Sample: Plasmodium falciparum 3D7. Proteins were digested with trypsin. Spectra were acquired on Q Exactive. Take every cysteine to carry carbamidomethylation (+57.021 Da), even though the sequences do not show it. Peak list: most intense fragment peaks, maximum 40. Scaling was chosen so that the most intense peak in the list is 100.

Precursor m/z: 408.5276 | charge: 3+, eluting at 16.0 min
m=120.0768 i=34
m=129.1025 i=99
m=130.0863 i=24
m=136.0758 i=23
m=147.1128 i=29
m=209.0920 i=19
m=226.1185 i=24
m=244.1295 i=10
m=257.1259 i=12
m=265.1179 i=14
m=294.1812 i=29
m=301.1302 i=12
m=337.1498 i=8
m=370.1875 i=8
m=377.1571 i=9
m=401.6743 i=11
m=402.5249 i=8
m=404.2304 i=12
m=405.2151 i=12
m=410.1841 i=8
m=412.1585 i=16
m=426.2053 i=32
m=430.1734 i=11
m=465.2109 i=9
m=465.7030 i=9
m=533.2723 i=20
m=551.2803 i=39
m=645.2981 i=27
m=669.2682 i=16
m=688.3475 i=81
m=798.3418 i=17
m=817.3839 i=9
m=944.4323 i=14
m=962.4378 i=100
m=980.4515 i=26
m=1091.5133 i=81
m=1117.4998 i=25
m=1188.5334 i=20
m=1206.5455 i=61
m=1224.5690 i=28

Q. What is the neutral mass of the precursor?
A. In daltons, 1222.561, from (m/z − 1.00728) × 3.

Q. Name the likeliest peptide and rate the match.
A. DKEYHEQFK
Assignment confidence: 99%

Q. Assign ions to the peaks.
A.
- 147.1128: y1
- 294.1812: y2
- 551.2803: y4
- 688.3475: y5
- 426.2053: y6 2+
- 980.4515: y7
- 370.1875: y8 3+
- 244.1295: b2
- 337.1498: b5 2+
- 401.6743: b6 2+
- 465.7030: b7 2+
- 129.1025: y1-H2O
- 130.0863: y1-NH3
- 404.2304: y3-H2O
- 405.2151: y3-NH3
- 533.2723: y4-H2O
- 962.4378: y7-H2O
- 1091.5133: y8-NH3
- 226.1185: b2-H2O
- 402.5249: prec-H2O 3+
- 301.1302: int YH
- 412.1585: int EYH-H2O
- 430.1734: int EYH
- 136.0758: imm Y